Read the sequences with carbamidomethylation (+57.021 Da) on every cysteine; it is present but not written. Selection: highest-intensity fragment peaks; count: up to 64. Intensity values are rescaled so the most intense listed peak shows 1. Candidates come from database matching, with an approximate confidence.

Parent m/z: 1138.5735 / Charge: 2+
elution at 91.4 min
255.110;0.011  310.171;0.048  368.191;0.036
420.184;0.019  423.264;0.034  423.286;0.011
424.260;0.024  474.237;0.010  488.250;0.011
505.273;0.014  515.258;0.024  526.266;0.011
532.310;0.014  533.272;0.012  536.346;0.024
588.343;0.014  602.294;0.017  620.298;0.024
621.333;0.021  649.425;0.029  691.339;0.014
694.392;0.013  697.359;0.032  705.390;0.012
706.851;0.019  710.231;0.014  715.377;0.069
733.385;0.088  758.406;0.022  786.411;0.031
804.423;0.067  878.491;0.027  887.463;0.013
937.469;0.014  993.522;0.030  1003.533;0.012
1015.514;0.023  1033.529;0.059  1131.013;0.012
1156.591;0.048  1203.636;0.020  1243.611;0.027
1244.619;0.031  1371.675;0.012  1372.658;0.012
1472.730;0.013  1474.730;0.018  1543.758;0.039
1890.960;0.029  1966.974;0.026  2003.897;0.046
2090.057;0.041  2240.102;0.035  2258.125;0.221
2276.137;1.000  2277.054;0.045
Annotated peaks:
255.110,b3-H2O
310.171,y2
368.191,b4-H2O
423.264,y3
505.273,a5
515.258,b5-H2O
533.272,b5
536.346,y4
602.294,b6-H2O
620.298,b6
649.425,y5
705.390,a7
715.377,b7-H2O
733.385,b7
786.411,b8-H2O
804.423,b8
878.491,y7
887.463,b9-H2O
937.469,y16-NH3²⁺
993.522,y8
1015.514,b10-H2O
1033.529,b10
1156.591,y9
1243.611,y10
1244.619,y10+i
1371.675,y11
1472.730,y12
1543.758,y13
1890.960,y16
1966.974,b18
2276.137,parent
Top hit: GQSLFSLATQSYDNDLLLYK
Confidence in the match: high, 99%
PTMs: none
Precursor mass error: -2.1 ppm
Share of listed intensity explained: 73%
Backbone bonds with an ion: 14 of 19
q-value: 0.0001
Stretches of unproven order: G1-L4, N14-D15, Y19-K20

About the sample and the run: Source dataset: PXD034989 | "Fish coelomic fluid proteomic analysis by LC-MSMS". The digest was prepared with trypsin. Measured on timsTOF Pro.